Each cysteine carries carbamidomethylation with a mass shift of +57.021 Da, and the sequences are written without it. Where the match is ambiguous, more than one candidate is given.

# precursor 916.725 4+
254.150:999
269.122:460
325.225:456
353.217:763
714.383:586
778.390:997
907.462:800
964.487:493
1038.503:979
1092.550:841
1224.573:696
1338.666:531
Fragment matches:
778.390	y7
964.487	y9
1092.550	y11
907.462	b9
1038.503	b10
1224.573	b11
254.150	internal-PGV
353.217	internal-PGVV
Potential peptides: {"ALEQGHTVAMWIPGVVPLSSLAQWGASVAM[Oxidation]QAVSR": "tentative"}

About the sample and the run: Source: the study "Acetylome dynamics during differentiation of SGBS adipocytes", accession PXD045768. The sample derives from Homo sapiens. Sample details: strain: SGBS; material: differentiating adipocytes (cells); treatment: adipogenic differentiation; extract: acetyl-lysine immunoaffinity enriched peptides. The enzyme used for digestion was trypsin. The peptides were measured on Q Exactive HF.